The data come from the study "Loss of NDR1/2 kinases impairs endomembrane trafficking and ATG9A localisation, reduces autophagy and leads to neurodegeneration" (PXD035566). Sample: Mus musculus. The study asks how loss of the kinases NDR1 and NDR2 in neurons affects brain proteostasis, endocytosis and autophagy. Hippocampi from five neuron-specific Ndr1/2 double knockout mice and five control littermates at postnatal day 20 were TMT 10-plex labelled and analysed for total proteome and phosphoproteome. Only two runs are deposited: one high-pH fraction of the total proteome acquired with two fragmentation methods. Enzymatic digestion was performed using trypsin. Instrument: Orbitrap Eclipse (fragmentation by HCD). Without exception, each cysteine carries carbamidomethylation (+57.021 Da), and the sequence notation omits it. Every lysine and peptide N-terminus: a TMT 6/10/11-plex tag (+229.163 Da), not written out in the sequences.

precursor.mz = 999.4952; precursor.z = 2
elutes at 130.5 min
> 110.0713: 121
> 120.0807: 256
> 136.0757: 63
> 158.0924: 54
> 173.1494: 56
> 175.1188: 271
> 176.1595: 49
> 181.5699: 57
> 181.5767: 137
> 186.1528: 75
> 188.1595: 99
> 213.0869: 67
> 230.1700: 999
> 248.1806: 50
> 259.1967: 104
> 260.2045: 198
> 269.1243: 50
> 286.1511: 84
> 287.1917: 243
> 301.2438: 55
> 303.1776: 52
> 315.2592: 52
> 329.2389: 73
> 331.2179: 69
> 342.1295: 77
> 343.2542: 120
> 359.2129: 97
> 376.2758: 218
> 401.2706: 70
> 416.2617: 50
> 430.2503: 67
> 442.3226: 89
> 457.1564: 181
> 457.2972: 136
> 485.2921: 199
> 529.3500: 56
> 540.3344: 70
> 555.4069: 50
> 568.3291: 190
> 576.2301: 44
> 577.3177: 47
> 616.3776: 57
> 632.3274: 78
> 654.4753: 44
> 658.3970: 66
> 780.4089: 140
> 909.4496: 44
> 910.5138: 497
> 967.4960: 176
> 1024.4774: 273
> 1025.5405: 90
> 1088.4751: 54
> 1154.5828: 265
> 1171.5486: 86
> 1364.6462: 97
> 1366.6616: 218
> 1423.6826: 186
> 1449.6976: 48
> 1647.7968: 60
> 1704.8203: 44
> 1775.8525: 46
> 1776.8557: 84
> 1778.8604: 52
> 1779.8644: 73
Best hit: GPTM[Oxidation]PDEDFFSLIQR
Probability correct: 99%
Lower-ranked matches: none in contention
Modifications: oxidation on M4; Monoisotopic mass: 1996.9767 Da; Share of listed intensity explained: 64%; Bonds covered: 11 of 14; Taxon: Mus musculus; Observed mass: 1996.976 Da
Ion assignments: F immonium = 120.0807, y1-17 = 158.0924, y1 = 175.1188, tag ion = 230.1700, a1 = 259.1967, y2-17 = 286.1511, b1 = 287.1917, y2 = 303.1776, internal PDE = 342.1295, y3 = 416.2617, internal PDED = 457.1564, a3 = 457.2972, b3 = 485.2921, y4 = 529.3500, b4-64 = 568.3291, y5 = 616.3776, b4 = 632.3274, b6-64 = 780.4089, b7-64 = 909.4496, y7 = 910.5138, precursor-64^2+ = 967.4960, b8-64 = 1024.4774, y8 = 1025.5405, b8 = 1088.4751, y9 = 1154.5828, b9-64 = 1171.5486, y11 = 1366.6616, y12-64 = 1449.6976, y14-64 = 1647.7968